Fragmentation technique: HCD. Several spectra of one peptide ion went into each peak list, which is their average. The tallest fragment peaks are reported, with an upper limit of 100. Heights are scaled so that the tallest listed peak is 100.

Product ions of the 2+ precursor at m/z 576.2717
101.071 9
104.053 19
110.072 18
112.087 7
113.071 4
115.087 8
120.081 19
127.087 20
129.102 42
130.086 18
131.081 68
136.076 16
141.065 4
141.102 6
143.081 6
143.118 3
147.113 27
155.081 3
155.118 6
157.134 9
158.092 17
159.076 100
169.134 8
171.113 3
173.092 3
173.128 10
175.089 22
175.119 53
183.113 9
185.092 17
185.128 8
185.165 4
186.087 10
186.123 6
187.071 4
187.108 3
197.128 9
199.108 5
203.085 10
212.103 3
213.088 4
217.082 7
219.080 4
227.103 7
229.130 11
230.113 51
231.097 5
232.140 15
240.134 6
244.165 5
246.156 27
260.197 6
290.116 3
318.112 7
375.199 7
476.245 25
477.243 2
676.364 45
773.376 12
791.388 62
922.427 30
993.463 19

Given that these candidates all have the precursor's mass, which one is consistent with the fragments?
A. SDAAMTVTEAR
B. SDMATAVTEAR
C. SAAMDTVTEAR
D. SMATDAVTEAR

Candidate C, SAAMDTVTEAR.

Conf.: 99%
Assignments: [(159.076, "b2"), (131.081, "a2"), (791.388, "y7"), (175.119, "y1"), (230.113, "b3"), (676.364, "y6"), (922.427, "y8"), (246.156, "y2"), (476.245, "y4"), (175.089, "int(AM-CO)"), (993.463, "y9"), (104.053, "Imm-M"), (158.092, "y1-NH3"), (773.376, "y7-H2O"), (229.130, "y2-NH3"), (203.085, "int(AM)"), (115.087, "int(AA-CO)"), (112.087, "Imm-R-NH3"), (217.082, "int(DT)"), (318.112, "int(AMD)"), (375.199, "y3"), (143.081, "int(AA)"), (231.097, "int(TE)"), (141.065, "b2-H2O"), (213.088, "int(TE-H2O)"), (212.103, "b3-H2O"), (477.243, "y4 isotope")]